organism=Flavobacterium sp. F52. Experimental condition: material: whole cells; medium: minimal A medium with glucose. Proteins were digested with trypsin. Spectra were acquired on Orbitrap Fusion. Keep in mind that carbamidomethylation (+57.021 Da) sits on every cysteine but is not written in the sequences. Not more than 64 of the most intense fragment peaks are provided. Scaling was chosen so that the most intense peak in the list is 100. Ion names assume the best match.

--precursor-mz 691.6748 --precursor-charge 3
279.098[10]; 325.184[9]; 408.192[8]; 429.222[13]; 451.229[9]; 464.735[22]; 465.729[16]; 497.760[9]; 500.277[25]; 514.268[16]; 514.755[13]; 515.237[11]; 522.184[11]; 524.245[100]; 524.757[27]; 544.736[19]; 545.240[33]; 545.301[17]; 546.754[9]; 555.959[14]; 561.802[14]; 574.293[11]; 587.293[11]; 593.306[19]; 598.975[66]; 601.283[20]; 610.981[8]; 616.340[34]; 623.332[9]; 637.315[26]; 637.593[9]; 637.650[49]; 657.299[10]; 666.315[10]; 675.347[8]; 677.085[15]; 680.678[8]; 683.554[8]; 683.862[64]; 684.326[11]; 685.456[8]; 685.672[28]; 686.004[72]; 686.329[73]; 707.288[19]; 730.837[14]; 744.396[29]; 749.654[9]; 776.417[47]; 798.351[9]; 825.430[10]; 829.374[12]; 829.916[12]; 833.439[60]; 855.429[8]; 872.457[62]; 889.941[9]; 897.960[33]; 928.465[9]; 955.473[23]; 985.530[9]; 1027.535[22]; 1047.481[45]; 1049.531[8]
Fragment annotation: 545.301 y4 | 616.340 y5 | 744.396 y6 | 872.457 y7 | 985.530 y8 | 561.802 y9(2+) | 683.862 y11(2+) | 776.417 y13(2+) | 833.439 y14(2+) | 555.959 y14(3+) | 897.960 y15(2+) | 598.975 y15(3+) | 955.473 y16(2+) | 637.315 y16(3+) | 279.098 b2 | 522.184 b4 | 707.288 b6 | 544.736 b9(2+) | 601.283 b10(2+) | 829.374 b14(2+) | 855.429 y7-17 | 675.347 y11-17(2+) | 685.672 parent-18(3+) | 686.004 parent-17(3+) | 637.650 y16(3+) 13C
Top candidate: YDENGKPFHIQQAEQIR (0.99)
Modified residues: none
Molecular formula: C91H137N27O29
Error: -2.4 ppm
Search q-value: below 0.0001
Neutral mass: 2072.003 Da
Looks chimeric with: ITKDDAVNAVPSMGTPTGGSR (3+, m/z 692.01): 574.293 y6 | 928.465 b9 | 1027.535 b10 | 1047.481 y11